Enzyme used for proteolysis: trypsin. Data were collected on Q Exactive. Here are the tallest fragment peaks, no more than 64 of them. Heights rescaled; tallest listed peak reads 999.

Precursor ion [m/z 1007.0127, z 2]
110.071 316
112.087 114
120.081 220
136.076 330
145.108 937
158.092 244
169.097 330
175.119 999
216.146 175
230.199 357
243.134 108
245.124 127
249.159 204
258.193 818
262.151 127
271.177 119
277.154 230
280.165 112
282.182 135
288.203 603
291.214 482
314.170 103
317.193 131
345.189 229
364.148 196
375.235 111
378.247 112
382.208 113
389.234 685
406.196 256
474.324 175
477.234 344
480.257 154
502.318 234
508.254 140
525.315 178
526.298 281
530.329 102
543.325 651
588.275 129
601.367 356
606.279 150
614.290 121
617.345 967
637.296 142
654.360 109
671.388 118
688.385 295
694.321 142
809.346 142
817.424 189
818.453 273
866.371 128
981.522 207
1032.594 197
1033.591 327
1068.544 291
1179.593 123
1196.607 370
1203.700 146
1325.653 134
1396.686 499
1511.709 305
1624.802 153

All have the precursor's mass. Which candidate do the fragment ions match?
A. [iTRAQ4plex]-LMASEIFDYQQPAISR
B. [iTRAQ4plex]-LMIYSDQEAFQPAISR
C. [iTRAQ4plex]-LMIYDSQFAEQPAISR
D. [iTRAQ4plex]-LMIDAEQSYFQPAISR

D
Totals of matched b and y ions: 8 for A, 11 for B, 10 for C and 19 for D.

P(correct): 0.99
Fragment ions: 175.119 y1, 262.151 y2, 375.235 y3, 543.325 y5, 671.388 y6, 818.453 y7, 981.522 y8, 1068.544 y9, 1196.607 y10, 1325.653 y11, 1396.686 y12, 1511.709 y13, 1624.802 y14, 258.193 b1, 389.234 b2, 502.318 b3, 617.345 b4, 688.385 b5, 817.424 b6, 158.092 y1-NH3, 245.124 y2-NH3, 525.315 y5-H2O, 526.298 y5-NH3, 654.360 y6-NH3, 230.199 a1, 474.324 a3, 169.097 int PA, 282.182 int PAI, 112.087 Imm-R-NH3, 120.081 Imm-F, 136.076 Imm-Y, 145.108 whole tag